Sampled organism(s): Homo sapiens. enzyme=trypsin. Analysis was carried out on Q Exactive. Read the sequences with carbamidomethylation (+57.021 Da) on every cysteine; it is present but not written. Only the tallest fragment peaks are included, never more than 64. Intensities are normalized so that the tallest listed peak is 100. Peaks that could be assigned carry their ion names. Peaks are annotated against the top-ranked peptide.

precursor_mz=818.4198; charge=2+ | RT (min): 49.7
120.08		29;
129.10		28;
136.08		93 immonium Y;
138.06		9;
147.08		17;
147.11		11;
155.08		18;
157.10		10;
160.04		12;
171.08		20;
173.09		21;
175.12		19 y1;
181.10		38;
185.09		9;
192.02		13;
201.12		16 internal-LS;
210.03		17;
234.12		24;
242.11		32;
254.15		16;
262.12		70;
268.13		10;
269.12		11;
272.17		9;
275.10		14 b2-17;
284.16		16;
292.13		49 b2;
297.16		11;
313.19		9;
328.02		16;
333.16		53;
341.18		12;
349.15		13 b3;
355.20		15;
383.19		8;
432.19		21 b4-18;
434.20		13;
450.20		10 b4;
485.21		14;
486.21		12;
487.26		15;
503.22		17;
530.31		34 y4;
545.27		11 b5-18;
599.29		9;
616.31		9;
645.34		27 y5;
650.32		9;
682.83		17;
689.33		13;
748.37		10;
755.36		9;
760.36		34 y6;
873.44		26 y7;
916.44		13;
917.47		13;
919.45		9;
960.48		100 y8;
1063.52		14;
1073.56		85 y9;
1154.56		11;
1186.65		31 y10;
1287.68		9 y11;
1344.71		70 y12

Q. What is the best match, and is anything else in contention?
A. YQGTILSIDDNLQR - 99%

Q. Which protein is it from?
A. Desmoglein-1 (DSG1, Q02413), residues 460 to 473.